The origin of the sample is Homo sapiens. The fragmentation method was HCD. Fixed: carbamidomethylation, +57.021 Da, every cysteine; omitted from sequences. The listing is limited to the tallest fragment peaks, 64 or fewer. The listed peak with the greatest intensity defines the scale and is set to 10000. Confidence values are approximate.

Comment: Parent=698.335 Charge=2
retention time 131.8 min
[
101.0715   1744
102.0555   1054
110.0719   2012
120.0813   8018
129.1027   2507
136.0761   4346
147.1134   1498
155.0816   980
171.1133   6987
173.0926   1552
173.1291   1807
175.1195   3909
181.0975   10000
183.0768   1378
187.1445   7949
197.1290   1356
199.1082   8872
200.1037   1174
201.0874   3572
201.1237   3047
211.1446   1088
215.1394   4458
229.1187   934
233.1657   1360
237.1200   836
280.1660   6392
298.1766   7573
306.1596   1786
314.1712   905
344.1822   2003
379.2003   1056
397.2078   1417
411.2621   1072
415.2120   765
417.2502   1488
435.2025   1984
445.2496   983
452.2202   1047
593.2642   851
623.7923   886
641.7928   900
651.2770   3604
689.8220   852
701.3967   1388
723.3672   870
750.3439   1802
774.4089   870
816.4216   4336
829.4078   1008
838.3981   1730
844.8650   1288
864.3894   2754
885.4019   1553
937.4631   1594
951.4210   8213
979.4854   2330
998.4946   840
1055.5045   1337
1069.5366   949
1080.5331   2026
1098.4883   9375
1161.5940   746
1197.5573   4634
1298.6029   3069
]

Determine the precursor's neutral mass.
Taking the proton mass 1.00728 off the m/z and then multiplying by 2 gives 1394.655 Da.

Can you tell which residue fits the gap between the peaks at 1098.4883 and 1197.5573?
For a gap of 99.0690, the match is valine (V), with residue mass 99.0684.

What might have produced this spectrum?
1. PTVFSNVTDEMR, 99%

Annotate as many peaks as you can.
imm E 102.0555 | imm F 120.0813 | a2 171.1133 | internal TV-CO 173.1291 | y1 175.1195 | b2-H2O 181.0975 | b2 199.1082 | internal TV 201.1237 | b3-H2O 280.1660 | b3 298.1766 | y2 306.1596 | a4 417.2502 | y3 435.2025 | b4 445.2496 | y5 651.2770 | precursor-NH3++ 689.8220 | y6 750.3439 | b8-NH3 829.4078 | y7 864.3894 | y8 951.4210 | y9 1098.4883 | y10 1197.5573 | y11 1298.6029

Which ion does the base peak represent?
The peak at m/z 181.0975 comes from b2-H2O, that is, the first 2 residues (PT), charge 1+ after loss of water.

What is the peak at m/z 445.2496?
At m/z 445.2496 the ion is b4, which denotes the first 4 residues (PTVF), charge 1+.